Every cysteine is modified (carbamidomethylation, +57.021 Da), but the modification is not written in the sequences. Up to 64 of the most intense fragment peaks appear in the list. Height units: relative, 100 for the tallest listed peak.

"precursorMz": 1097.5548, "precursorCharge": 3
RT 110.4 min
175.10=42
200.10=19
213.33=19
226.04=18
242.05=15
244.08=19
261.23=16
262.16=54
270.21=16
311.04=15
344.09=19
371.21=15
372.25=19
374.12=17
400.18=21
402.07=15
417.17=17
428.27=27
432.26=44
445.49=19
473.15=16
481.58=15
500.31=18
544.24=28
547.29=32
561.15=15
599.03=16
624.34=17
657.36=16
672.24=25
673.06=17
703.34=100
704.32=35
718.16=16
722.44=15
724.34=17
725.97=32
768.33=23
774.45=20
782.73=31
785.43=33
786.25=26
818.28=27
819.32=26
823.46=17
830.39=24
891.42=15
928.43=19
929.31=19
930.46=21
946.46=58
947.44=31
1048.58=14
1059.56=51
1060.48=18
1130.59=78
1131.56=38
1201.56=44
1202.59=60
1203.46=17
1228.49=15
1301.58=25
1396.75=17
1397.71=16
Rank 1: SGEQAAQIGSYSDGVIVGSALVAALQDGVDAVSR
Estimated probability: 99%
Alternatives: -
Modifications: none | Elemental formula: C139H228N40O52 | Theoretical neutral mass: 3289.6426 Da | Precursor mass error: -0.0 ppm | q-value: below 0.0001 | Organism: Mycolicibacterium smegmatis
Peak annotations:
ion	m/z
y7+	703.34
y11+	1130.59
y9+	946.46
y2+	262.16
y10+	1059.56
y4+	432.26
y12+	1201.56
y1+	175.10
y11+ isotope	1131.56
y7+ isotope	704.32
b8+	785.43
b15++	725.97
y5+	547.29
y9+ isotope	947.44
b6+	544.24
y8+	818.28
b7+	672.24
b8-NH3+	768.33
b20-H2O++	930.46
y2-H2O+	244.08
y9-H2O+	928.43
y10+ isotope	1060.48
a4+	374.12
y14-NH3+	1396.75
y14-NH3+ isotope	1397.71
b5+	473.15
b4+	402.07

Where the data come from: The sample comes from Mycolicibacterium smegmatis. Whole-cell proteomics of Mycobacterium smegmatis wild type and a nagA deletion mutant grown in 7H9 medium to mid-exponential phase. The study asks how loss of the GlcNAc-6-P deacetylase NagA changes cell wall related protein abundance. Sample details: material: whole cells; medium: Middlebrook 7H9; time: mid-exponential phase (OD600 0.8); genotype: nagA deletion mutant. Proteins were subjected to digestion with trypsin. Tandem mass spectra were obtained on Orbitrap Fusion. The fragment scans are low resolution (about ±0.5 m/z).